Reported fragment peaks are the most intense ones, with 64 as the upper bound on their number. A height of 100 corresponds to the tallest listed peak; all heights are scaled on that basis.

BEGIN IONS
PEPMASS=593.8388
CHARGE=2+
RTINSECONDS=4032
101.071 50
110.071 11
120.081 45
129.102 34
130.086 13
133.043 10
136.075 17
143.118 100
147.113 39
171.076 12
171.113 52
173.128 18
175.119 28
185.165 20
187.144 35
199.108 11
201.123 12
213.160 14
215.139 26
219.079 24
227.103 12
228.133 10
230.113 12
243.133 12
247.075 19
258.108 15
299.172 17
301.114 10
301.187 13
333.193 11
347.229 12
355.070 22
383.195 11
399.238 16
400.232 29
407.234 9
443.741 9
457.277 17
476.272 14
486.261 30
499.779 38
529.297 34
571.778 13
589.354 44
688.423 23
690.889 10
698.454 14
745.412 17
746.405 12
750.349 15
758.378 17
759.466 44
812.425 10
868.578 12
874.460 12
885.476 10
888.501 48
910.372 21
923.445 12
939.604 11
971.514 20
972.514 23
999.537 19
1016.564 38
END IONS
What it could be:
  AVQEAVLETVK (almost certain)
Mods: none
Theoretical neutral mass: 1185.6605 Da
Explained intensity: 42%
Measured neutral mass: 1185.663 Da
Peaks accounted for: y1 147.113, y3 347.229, y4 476.272, y5 589.354, y6 688.423, y7 759.466, y8 888.501, y9 1016.564, b2 171.113, b3 299.172, y1-H2O 129.102, y1-NH3 130.086, y9-NH3 999.537, y9-H2O²⁺ 499.779, a2 143.118, Imm-Q 101.071

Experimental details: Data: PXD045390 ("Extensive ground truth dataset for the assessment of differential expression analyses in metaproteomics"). Digestion enzyme: trypsin. The measurements used Orbitrap Exploris 480 as the mass spectrometer and HCD for fragmentation.